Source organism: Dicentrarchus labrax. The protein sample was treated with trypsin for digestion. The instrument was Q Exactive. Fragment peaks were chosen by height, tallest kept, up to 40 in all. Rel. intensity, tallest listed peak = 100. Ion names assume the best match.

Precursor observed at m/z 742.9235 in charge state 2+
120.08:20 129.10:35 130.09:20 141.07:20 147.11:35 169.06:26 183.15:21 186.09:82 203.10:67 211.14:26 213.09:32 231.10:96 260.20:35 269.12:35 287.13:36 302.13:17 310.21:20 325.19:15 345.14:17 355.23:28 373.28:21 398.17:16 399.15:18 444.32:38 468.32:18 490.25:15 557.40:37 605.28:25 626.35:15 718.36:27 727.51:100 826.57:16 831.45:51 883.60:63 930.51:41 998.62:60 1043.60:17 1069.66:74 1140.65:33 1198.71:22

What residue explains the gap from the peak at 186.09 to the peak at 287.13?
A gap of 101.04 fits threonine (T), residue mass 101.05.

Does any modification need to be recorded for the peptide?
Negative.

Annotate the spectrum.
y1+ +K at 147.11, y2+ +L at 260.20, y3+ +L at 373.28, y4+ +A at 444.32, y5+ +I at 557.40, y7+ +GI at 727.51, y8+ +V at 826.57, y9+ +G at 883.60, y10+ +D at 998.62, y11+ +A at 1069.66, y12+ +E at 1198.71, b2+ +AN at 186.09, b3+ +T at 287.13, y1-H2O+ at 129.10, y1-NH3+ at 130.09, b2-NH3+ at 169.06, b3-H2O+ at 269.12, b4-H2O+ at 398.17, b4-NH3+ at 399.15, internal TEA at 302.13, internal GIIA at 355.23

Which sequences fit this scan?
ANTEADGVGIIALLK (high)
Likely also present: TENPLVLIDEVDK, charge 2, m/z 742.90; its peaks: b2+ at 231.10, b3+ at 345.14, y4+ at 490.25, y5+ at 605.28, y6+ at 718.36, y7+ at 831.45, y8+ at 930.51, y9+ at 1043.60, y10+ at 1140.65